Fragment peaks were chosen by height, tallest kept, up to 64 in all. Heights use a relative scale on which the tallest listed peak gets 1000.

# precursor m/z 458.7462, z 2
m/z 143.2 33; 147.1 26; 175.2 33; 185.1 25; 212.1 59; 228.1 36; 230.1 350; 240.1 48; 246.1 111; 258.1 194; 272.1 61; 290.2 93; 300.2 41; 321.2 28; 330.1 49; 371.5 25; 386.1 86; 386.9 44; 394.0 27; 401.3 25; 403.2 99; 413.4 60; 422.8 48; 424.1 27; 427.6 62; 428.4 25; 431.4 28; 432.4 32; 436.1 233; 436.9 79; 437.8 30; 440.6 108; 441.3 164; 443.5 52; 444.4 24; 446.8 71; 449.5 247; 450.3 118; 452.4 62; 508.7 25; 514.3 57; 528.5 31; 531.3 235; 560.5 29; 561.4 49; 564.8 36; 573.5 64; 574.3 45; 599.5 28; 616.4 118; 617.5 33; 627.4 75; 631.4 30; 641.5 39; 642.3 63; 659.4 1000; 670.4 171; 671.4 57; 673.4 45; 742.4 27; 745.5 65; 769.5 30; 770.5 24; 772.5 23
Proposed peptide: [Carbamidomethyl]-SLQQIDR, highly likely, 85%
PTMs: carbamidomethylation on the N-terminus
Explained intensity: 49%
Bonds covered: 6 of 6
Protein match: 5-methyltetrahydropteroyltriglutamate--homocysteine methyltransferase (metE, A6QE38)
Position in protein: 700-706
Protein's organism: Staphylococcus aureus
Measured neutral mass: 915.478 Da
Ion assignments: 175.2 [y1], 230.1 [a2], 240.1 [b2-H2O], 258.1 [b2], 272.1 [y2-H2O], 290.2 [y2], 386.1 [b3], 403.2 [y3], 449.5 [precursor-H2O++], 531.3 [y4], 627.4 [b5], 642.3 [y5-NH3], 659.4 [y5], 742.4 [b6], 772.5 [y6]

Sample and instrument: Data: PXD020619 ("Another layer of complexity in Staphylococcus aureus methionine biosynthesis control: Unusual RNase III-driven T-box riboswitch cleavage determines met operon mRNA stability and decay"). This sample is of Staphylococcus aureus subsp. aureus str. Newman origin. Recorded for this sample: strain: Newman; material: cells; medium: chemically defined medium without methionine; treatment: methionine addition after methionine deprivation; dose: 10 mM methionine; time: 60 min after methionine addition; method: Orbitrap Elite, label-free. The proteins had been digested by trypsin. The method of fragmentation was CID. Fragment tolerance: 0.5 m/z.